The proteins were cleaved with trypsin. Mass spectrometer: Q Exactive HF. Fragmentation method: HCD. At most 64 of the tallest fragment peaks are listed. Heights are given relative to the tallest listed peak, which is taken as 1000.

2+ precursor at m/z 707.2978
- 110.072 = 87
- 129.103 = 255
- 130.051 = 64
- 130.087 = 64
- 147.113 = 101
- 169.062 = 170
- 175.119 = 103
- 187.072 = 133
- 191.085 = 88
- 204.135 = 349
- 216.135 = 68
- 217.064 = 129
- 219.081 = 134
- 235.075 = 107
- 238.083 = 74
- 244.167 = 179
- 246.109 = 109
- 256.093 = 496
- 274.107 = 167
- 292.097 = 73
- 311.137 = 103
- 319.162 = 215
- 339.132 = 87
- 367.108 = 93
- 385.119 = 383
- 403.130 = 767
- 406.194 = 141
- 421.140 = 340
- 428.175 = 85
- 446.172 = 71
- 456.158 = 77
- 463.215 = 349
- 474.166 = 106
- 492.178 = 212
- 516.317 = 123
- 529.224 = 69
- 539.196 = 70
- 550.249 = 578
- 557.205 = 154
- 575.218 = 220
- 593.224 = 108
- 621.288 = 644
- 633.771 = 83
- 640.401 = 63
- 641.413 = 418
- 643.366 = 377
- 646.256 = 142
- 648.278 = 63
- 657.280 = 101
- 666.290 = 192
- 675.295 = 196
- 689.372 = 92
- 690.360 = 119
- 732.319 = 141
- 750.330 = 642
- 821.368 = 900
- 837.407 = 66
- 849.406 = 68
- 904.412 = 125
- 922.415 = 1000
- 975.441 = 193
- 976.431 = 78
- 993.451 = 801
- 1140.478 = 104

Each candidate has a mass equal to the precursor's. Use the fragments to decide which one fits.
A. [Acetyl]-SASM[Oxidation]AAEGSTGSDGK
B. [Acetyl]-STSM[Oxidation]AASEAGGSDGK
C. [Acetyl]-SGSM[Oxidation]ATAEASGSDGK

Option: C; peptide: [Acetyl]-SGSM[Oxidation]ATAEASGSDGK.

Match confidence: 99%
Fragment annotation:
y1-H2O	129.103
b1	130.051
y1-NH3	130.087
y1	147.113
b2-H2O	169.062
b2	187.072
int. M[Oxidation]A-CO	191.085
y2	204.135
int. SM[Oxidation]-H2O	217.064
int. M[Oxidation]A	219.081
int. SM[Oxidation]	235.075
a3	246.109
b3-H2O	256.093
b3	274.107
int. GSM[Oxidation]	292.097
y3	319.162
b4-H2O	403.130
y4	406.194
b4	421.140
y5	463.215
b5-H2O	474.166
b5	492.178
b6-CH4SO	529.224
y6	550.249
b6-H2O	575.218
b6	593.224
y7	621.288
y14-H2O²⁺	633.771
b7-H2O	646.256
precursor-CH4SO²⁺	675.295
y8-H2O	732.319
y8	750.330
y9	821.368
y10-H2O	904.412
y10	922.415
y11-H2O	975.441
y11-NH3	976.431
y11	993.451
y12	1140.478